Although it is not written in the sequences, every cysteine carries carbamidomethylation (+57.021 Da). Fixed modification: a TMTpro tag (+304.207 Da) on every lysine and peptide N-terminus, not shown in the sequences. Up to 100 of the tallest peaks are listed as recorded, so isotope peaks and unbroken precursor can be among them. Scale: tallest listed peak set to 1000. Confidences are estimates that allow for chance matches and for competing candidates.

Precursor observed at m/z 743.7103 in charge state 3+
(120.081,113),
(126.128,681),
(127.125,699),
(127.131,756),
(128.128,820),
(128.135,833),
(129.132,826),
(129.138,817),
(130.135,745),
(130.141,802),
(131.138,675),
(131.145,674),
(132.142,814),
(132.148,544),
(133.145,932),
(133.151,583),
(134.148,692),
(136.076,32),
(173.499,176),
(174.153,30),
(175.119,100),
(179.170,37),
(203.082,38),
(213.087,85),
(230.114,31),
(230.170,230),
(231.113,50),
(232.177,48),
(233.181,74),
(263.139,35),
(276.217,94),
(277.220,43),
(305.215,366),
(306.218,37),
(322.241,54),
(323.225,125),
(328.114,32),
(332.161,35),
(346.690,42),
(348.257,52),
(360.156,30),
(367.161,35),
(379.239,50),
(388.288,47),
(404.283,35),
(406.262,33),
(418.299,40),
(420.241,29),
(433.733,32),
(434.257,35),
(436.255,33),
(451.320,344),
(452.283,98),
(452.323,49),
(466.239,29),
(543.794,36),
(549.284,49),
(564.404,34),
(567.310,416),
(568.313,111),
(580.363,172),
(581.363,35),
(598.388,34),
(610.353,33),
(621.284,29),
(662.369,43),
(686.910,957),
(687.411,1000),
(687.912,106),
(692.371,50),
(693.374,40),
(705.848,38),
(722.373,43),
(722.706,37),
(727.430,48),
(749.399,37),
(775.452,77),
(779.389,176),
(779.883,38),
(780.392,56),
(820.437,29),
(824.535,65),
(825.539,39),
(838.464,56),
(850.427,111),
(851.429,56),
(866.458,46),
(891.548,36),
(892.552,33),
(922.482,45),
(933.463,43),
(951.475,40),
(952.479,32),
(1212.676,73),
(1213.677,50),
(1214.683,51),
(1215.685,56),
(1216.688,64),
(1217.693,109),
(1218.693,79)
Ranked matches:
1. FDPDATQFM[Oxidation]EFEK, strong, 90%
Molecular formula: C89[13C]14H151N17[15N]4O31S
Monoisotopic mass: 2228.0957 Da
Mass error: +6.0 ppm
Explained intensity: 73%
Bond coverage: 8 of 12
Measured neutral mass: 2228.109 Da
Stretches of unproven order: P3-D4, Q7-E10
What each peak is:
ion	m/z
y1 +K	451.320
y2 +E	580.363
y3 +F	727.430
b1 +F	452.283
b2 +D	567.310
b4 +PD	779.389
b5 +A	850.427
b6 +T	951.475
y4-H2O	838.464
b6-H2O	933.463
precursor-CH4SO 3+	722.373
DPD internal	328.114
imm F	120.081
tag ion	305.215
tag reporter	126.128
tag reporter	127.125
tag reporter	127.131
tag reporter	128.128
tag reporter	128.135
tag reporter	129.132
tag reporter	129.138
tag reporter	130.135
tag reporter	130.141
tag reporter	131.138
tag reporter	131.145
tag reporter	132.142
tag reporter	132.148
tag reporter	133.145
tag reporter	133.151
tag reporter	134.148
tag ion 13C	306.218
y1 13C	452.323
b2 13C	568.313
y2 13C	581.363
precursor-CH4SO 3+ 13C	722.706
b4 13C	780.392
b5 13C	851.429
b6 13C	952.479

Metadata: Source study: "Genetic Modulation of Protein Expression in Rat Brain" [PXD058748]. The sample originates from Rattus norvegicus. Conditions of this sample: material: whole brain. Cleavage enzyme: trypsin. MS/MS on Orbitrap Fusion, fragmentation by HCD.